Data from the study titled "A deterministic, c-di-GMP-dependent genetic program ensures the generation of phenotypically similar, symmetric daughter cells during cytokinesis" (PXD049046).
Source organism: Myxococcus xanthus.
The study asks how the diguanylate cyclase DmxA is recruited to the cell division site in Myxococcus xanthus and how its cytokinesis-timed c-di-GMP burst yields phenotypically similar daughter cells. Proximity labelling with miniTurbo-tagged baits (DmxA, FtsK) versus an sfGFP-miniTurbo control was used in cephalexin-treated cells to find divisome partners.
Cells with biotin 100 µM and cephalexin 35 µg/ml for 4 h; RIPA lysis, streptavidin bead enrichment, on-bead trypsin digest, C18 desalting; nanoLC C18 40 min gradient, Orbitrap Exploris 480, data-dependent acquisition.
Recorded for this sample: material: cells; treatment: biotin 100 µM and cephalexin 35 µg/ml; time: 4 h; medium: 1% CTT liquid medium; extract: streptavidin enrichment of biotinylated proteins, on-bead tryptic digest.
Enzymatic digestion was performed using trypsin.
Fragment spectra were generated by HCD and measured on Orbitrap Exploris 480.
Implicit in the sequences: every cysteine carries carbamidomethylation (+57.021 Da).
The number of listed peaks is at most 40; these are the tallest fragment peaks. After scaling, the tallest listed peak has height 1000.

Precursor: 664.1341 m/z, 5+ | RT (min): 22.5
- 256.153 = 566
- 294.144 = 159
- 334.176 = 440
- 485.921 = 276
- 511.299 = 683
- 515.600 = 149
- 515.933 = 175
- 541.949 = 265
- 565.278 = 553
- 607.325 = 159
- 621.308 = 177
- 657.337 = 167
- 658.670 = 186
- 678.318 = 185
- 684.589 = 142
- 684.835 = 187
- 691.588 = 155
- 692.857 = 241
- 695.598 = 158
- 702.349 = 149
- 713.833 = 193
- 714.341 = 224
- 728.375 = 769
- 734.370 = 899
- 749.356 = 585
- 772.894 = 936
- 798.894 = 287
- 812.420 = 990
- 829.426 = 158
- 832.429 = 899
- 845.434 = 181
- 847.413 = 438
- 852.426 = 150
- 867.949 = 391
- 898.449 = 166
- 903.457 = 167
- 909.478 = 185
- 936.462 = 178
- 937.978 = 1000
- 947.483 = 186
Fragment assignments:
- y5+, 511.299
- y5++, 256.153
- y13++, 678.318
- y14++, 713.833
- y15++, 749.356
- y16++, 798.894
- y17++, 847.413
- b12++, 657.337
- b13++, 692.857
- b14++, 728.375
- b14+++, 485.921
- b16++, 812.420
- b16+++, 541.949
- b18+++, 607.325
- y8-NH3+, 829.426
- b17-NH3++, 852.426
- y14++ M+1, 714.341
Best candidate: RGQGPETTIVHHAAPAPVAASVGVEYTAPAAPR with a calcium ion in place of two protons (+37.947 Da); the site is not settled (weak, 40%); alternatively other (weak, 60%)